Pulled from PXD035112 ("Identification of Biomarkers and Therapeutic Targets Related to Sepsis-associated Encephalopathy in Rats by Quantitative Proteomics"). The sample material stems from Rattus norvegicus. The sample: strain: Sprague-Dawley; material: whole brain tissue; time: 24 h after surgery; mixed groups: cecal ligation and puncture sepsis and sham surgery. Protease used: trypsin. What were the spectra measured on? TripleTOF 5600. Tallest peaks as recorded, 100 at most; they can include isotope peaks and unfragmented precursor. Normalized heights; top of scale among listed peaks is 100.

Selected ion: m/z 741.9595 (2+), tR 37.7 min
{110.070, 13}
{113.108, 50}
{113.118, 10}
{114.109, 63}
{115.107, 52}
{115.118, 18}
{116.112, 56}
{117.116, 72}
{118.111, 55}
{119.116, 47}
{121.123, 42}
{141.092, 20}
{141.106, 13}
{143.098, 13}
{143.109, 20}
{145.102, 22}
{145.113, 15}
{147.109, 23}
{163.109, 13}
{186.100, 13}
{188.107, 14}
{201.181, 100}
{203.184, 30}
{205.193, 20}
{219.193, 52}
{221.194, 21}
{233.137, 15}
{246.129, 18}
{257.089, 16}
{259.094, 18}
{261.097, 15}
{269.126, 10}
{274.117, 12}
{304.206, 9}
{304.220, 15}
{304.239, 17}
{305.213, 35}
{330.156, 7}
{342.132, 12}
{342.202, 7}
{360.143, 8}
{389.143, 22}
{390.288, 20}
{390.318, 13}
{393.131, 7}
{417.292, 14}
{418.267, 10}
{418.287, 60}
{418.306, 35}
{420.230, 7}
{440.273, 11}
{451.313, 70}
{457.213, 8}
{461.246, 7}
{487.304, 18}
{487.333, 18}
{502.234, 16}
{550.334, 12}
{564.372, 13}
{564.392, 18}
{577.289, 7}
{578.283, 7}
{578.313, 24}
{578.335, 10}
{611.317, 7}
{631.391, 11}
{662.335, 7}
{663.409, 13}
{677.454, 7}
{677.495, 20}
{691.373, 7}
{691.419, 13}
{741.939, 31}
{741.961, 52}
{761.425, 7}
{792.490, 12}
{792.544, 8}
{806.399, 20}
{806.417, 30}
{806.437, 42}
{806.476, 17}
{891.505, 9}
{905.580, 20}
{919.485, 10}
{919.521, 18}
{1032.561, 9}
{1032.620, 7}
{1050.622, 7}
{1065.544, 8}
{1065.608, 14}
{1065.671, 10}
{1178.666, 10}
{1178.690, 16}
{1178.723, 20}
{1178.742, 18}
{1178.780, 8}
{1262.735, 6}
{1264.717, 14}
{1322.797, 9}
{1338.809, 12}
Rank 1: [+304.2054]-IC[+57.0215]LDILK[+304.2054], 85%; alternatively [+304.2054]-LC[+57.0215]LDLLK[+304.2054], 10%
Mass alone cannot separate the I and L versions.
Modified residues: an iTRAQ 8-plex tag on the N-terminus, carbamidomethylation on C2 and an iTRAQ 8-plex tag on K7 | Molecular formula: C53[13C]14H119N15[15N]2O17S | Precursor error: -3.8 ppm | Backbone bonds with an ion: 6 of 6 | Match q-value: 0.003 | Order not shown by the fragments: none
Matched peaks for the first candidate:
- 451.313: y(1)
- 564.392: y(2)
- 677.495: y(3)
- 905.580: y(5)
- 1065.608: y(6)
- 578.335: b(2)
- 691.419: b(3)
- 806.437: b(4)
- 919.521: b(5)
- 1032.620: b(6)
- 550.334: a(2)
- 663.409: a(3)
- 741.961: parent 2+
- 305.213: tag ion
- 113.108: tag reporter
- 113.118: tag reporter
- 114.109: tag reporter
- 115.107: tag reporter
- 115.118: tag reporter
- 116.112: tag reporter
- 117.116: tag reporter
- 118.111: tag reporter
- 119.116: tag reporter